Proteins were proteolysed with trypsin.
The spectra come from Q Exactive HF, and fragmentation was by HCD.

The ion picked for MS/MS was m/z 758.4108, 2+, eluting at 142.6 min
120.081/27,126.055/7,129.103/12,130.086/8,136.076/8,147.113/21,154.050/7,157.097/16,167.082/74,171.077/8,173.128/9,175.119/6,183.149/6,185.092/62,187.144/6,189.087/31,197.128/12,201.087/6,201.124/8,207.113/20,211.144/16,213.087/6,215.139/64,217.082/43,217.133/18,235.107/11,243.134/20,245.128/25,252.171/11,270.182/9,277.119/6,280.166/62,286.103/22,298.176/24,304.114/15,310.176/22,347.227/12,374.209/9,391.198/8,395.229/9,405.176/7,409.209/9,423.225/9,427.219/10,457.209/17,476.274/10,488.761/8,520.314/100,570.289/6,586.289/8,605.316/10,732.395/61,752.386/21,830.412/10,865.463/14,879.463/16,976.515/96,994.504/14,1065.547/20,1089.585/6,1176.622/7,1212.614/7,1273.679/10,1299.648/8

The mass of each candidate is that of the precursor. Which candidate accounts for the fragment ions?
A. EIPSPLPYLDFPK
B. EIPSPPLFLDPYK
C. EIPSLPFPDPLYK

Candidate C.

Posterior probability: 99%
Assignments: 120.08 F immonium, 129.10 y1-H2O, 130.09 y1-NH3, 136.08 Y immonium, 147.11 y1, 215.14 a2, 243.13 b2, 280.17 int(IPS-H2O), 298.18 int(IPS), 310.18 y2, 374.21 int(PLY), 395.23 int(PSLP), 409.21 b4-H2O, 423.23 int(PDPL), 427.22 b4, 457.21 int(PFPD), 488.76 y8++, 520.31 y4, 586.29 int(PDPLY), 732.40 y6, 879.46 y7, 976.52 y8, 1176.62 y10, 1273.68 y11